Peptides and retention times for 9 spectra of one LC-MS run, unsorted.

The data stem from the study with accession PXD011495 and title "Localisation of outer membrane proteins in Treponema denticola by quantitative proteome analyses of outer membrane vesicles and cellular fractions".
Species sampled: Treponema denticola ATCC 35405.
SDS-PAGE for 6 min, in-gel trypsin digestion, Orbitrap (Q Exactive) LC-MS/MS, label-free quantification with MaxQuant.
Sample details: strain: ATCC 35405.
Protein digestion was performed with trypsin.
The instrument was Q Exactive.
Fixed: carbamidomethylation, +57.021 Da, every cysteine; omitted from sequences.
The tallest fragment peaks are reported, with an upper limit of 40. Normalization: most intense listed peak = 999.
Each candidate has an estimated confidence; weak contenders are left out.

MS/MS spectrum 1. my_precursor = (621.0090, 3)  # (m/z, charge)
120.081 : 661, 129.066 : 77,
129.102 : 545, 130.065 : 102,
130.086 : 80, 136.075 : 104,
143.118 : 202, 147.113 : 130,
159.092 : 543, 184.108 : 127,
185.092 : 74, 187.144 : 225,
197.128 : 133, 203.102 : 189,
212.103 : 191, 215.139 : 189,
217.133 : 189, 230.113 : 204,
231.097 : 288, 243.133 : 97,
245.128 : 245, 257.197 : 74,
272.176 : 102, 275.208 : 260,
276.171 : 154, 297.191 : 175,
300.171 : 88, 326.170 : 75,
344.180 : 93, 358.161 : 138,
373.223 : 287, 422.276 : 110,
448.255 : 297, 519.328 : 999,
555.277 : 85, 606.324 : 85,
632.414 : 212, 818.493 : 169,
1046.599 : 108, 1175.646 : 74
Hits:
#1 AGTLTELEDIWLPFKK [0.99]
Fragment ions:
y_1 +K	147.113
y_2 +K	275.208
y_3 +F	422.276
y_4 +P	519.328
y_5 +L	632.414
y_6 +W	818.493
y_8 +DI	1046.599
y_9 +E	1175.646
b_2 +AG	129.066
b_3 +T	230.113
y_1-H2O	129.102
y_1-NH3	130.086
y_2-H2O	257.197
b_3-H2O	212.103
b_6-H2O	555.277
internal TL-CO	187.144
internal TL-H2O	197.128
internal TE-CO	203.102
internal TL	215.139
internal PF-CO	217.133
internal TE	231.097
internal EL	243.133
internal PF	245.128
internal IW-CO	272.176
internal FK	276.171
internal IW	300.171
internal LTE-H2O	326.170
internal LTE	344.180
internal LED	358.161
internal PFK	373.223
imm(F)	120.081
imm(W)	159.092
Elution time: 78.8 minutes

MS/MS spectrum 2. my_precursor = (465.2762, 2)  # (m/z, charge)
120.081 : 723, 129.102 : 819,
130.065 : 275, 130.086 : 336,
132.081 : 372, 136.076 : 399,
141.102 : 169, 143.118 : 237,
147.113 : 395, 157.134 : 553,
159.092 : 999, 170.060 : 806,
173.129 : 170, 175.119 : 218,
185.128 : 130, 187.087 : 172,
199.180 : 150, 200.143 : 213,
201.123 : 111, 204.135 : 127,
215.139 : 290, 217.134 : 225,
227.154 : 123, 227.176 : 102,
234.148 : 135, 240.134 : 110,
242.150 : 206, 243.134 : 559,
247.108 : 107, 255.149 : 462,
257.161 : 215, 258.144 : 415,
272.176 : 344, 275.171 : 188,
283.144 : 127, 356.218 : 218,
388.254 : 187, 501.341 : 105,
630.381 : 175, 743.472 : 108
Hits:
#1 WLEILQK [0.99]
Fragment ions:
y_1 +K	147.113
y_2 +Q	275.171
y_3 +L	388.254
y_4 +I	501.341
y_5 +E	630.381
y_6 +L	743.472
y_1-H2O	129.102
y_1-NH3	130.086
y_2-H2O	257.161
y_2-NH3	258.144
a_2	272.176
internal LEI	356.218
imm(W)	159.092
Elution time: 68.1 minutes

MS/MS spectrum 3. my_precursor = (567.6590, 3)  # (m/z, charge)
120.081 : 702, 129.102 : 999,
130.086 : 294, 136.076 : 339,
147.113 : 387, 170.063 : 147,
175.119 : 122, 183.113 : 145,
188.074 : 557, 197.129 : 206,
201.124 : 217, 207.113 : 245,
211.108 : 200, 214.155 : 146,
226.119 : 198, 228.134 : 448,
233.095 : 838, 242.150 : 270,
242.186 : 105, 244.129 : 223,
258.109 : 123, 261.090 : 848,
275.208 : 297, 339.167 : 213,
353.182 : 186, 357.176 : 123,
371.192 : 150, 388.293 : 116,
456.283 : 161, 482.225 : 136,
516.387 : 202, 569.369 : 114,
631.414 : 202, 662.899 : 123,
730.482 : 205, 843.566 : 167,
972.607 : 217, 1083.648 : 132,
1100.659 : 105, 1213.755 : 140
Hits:
#1 MEVQLQELVDKIKK [0.99]
Fragment ions:
y_1 +K	147.113
y_2 +K	275.208
y_3 +I	388.293
y_4 +K	516.387
y_5 +D	631.414
y_6 +V	730.482
y_7 +L	843.566
y_8 +E	972.607
y_9 +Q	1100.659
y_10 +L	1213.755
b_2 +ME	261.090
y_1-H2O	129.102
y_1-NH3	130.086
y_9-NH3	1083.648
y_11-NH3++	662.899
a_2	233.095
internal EVQ-H2O	339.167
internal LQE-H2O	353.182
internal EVQ	357.176
internal LQE	371.192
internal LVDK	456.283
Elution time: 68.4 minutes

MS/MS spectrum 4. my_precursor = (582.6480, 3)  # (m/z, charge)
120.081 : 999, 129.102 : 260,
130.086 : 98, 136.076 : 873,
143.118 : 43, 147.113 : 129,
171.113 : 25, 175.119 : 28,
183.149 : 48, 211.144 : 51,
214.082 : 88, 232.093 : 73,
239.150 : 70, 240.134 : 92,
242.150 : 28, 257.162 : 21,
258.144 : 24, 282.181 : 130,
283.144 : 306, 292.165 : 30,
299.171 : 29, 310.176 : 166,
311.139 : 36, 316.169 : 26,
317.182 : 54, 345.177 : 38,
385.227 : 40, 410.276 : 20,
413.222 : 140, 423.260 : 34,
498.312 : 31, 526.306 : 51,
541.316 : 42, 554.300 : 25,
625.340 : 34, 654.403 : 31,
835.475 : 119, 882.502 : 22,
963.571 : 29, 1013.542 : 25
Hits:
#1 FYSSGLQKPLAMIYK [0.99]
Fragment ions:
y_1 +K	147.113
y_2 +Y	310.176
y_3 +I	423.260
y_4 +M	554.300
y_5 +A	625.340
y_7 +PL	835.475
y_8 +K	963.571
b_2 +FY	311.139
y_1-H2O	129.102
y_1-NH3	130.086
y_2-H2O	292.165
a_2	283.144
internal GL-CO	143.118
internal GL	171.113
internal PL-CO	183.149
internal PL	211.144
internal SSG-H2O	214.082
internal SSG	232.093
internal SGL-H2O	240.134
internal LQ	242.150
internal QK	257.162
internal SGL	258.144
internal PLA	282.181
internal GLQ	299.171
internal LAM	316.169
internal SSGL	345.177
internal KPLA	410.276
internal PLAM	413.222
internal PLAMI	526.306
imm(F)	120.081
imm(Y)	136.076
Elution time: 68.0 minutes

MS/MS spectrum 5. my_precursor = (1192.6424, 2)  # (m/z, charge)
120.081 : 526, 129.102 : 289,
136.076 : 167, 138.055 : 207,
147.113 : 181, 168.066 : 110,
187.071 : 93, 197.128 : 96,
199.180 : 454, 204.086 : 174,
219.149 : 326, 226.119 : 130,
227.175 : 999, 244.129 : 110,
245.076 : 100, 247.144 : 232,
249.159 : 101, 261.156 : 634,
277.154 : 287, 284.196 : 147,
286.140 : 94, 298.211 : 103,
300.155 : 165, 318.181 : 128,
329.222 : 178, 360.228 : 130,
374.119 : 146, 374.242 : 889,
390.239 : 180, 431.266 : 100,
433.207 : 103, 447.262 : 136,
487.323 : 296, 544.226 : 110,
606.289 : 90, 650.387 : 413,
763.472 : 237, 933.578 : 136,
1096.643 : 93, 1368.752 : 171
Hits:
#1 LLFVADEEVGSQYGIIYLLNK [0.99]
Fragment ions:
y_1 +K	147.113
y_2 +N	261.156
y_4 +LL	487.323
y_5 +Y	650.387
y_6 +I	763.472
y_8 +GI	933.578
y_9 +Y	1096.643
y_12 +GSQ	1368.752
b_2 +LL	227.175
b_3 +F	374.242
y_1-H2O	129.102
y_2-NH3	244.129
a_2	199.180
internal AD	187.071
internal FV-CO	219.149
internal DE	245.076
internal FV	247.144
internal IY-CO	249.159
internal IY	277.154
internal GII	284.196
internal VAD	286.140
internal FVA	318.181
internal LFV	360.228
internal DEE	374.119
internal IIY	390.239
internal LFVA	431.266
internal FVAD	433.207
internal YGII	447.262
imm(F)	120.081
imm(Y)	136.076
Elution time: 80.7 minutes

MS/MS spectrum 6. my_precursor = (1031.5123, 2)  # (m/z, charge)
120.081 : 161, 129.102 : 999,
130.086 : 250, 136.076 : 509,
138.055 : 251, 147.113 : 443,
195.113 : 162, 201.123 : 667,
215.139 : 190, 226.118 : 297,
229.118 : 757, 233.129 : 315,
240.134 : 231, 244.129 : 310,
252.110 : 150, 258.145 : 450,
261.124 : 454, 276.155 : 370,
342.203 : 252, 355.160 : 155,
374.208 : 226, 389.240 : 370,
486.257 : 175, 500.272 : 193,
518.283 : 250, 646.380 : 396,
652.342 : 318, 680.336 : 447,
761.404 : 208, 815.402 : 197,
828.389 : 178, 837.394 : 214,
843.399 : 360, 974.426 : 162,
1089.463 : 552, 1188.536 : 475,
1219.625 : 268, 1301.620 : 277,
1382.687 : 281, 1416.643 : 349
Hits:
#1 DLLSNHYMDVIDKEIEK [0.99]
Fragment ions:
y_1 +K	147.113
y_2 +E	276.155
y_3 +I	389.240
y_4 +E	518.283
y_5 +K	646.380
y_6 +D	761.404
y_10	1219.625
y_11 +Y	1382.687
b_2 +DL	229.118
b_3 +L	342.203
b_6 +SNH	680.336
b_7 +Y	843.399
b_9 +MD	1089.463
b_10 +V	1188.536
b_11 +I	1301.620
b_12 +D	1416.643
b_14++ +KE	837.394
y_1-H2O	129.102
y_1-NH3	130.086
y_2-H2O	258.145
y_4-H2O	500.272
b_14-H2O++	828.389
a_2	201.123
a_6	652.342
a_7	815.402
internal DK	244.129
internal NH	252.110
internal IDKE	486.257
imm(Y)	136.076
Elution time: 75.3 minutes

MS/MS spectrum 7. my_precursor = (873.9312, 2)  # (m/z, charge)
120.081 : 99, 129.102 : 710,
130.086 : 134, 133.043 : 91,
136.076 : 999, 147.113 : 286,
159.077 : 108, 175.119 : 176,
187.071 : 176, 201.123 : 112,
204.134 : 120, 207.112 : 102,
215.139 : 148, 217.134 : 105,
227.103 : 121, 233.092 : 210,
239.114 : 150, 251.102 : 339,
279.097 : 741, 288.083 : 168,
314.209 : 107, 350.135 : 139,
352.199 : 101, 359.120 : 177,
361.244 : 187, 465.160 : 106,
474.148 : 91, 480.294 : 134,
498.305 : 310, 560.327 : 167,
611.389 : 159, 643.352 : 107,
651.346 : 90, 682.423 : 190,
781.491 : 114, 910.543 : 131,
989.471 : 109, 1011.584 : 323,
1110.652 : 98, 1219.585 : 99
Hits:
#1 YDADGDVTEVALHTIK [0.99]
Fragment ions:
y_1 +K	147.113
y_3 +TI	361.244
y_4 +H	498.305
y_5 +L	611.389
y_6 +A	682.423
y_7 +V	781.491
y_8 +E	910.543
y_9 +T	1011.584
y_10 +V	1110.652
b_2 +YD	279.097
b_3 +A	350.135
b_4 +D	465.160
y_1-H2O	129.102
y_1-NH3	130.086
y_4-H2O	480.294
a_2	251.102
internal DA-CO	159.077
internal DA	187.071
internal VT	201.123
internal TI	215.139
internal HT	239.114
internal DGD	288.083
internal LHT	352.199
internal DADG	359.120
imm(Y)	136.076
Elution time: 63.3 minutes

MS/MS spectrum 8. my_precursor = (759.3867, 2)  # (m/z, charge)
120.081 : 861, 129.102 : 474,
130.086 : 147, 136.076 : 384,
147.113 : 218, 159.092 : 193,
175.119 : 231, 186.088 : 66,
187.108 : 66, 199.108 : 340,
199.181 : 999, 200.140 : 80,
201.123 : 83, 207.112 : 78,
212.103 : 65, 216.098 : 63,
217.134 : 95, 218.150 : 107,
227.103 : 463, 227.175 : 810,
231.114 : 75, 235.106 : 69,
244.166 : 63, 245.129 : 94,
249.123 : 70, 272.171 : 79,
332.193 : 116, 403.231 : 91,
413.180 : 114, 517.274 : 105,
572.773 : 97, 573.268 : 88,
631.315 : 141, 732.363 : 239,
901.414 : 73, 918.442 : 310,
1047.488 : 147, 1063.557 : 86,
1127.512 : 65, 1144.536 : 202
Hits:
#1 ILFPEWTNNANAK [0.90]
Fragment ions:
y_1 +K	147.113
y_2 +A	218.150
y_3 +N	332.193
y_4 +A	403.231
y_5 +N	517.274
y_6 +N	631.315
y_7 +T	732.363
y_8 +W	918.442
y_9 +E	1047.488
y_10 +P	1144.536
y_10++	572.773
b_2 +IL	227.175
y_1-H2O	129.102
y_1-NH3	130.086
y_2-H2O	200.140
y_2-NH3	201.123
y_8-NH3	901.414
y_10-NH3	1127.512
a_2	199.181
internal NA	186.088
internal PE-CO	199.108
internal TN	216.098
internal FP-CO	217.134
internal PE	227.103
internal FP	245.129
internal PEW	413.180
imm(F)	120.081
imm(W)	159.092
Elution time: 72.6 minutes

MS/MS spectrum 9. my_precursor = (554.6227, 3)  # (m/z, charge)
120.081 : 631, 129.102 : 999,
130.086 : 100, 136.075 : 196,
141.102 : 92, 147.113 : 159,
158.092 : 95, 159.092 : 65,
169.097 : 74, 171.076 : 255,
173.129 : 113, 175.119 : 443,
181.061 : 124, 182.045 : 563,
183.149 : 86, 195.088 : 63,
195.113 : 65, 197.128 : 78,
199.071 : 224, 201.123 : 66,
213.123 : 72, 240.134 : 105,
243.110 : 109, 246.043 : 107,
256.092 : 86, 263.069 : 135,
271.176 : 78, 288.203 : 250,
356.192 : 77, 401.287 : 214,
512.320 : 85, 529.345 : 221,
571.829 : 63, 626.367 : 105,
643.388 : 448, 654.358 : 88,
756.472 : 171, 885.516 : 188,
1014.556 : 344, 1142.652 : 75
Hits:
#1 DM(+15.99)GSIKEEINQILR [0.99]
Fragment ions:
y_1 +R	175.119
y_2 +L	288.203
y_3 +I	401.287
y_4 +Q	529.345
y_5 +N	643.388
y_6 +I	756.472
y_7 +E	885.516
y_8 +E	1014.556
y_9 +K	1142.652
y_9++	571.829
b_2 +DM(+15.99)	263.069
y_1-NH3	158.092
y_2-NH3	271.176
y_4-NH3	512.320
y_5-NH3	626.367
b_2-CH4SO	199.071
b_3-CH4SO	256.092
internal INQ	356.192
Elution time: 73.7 minutes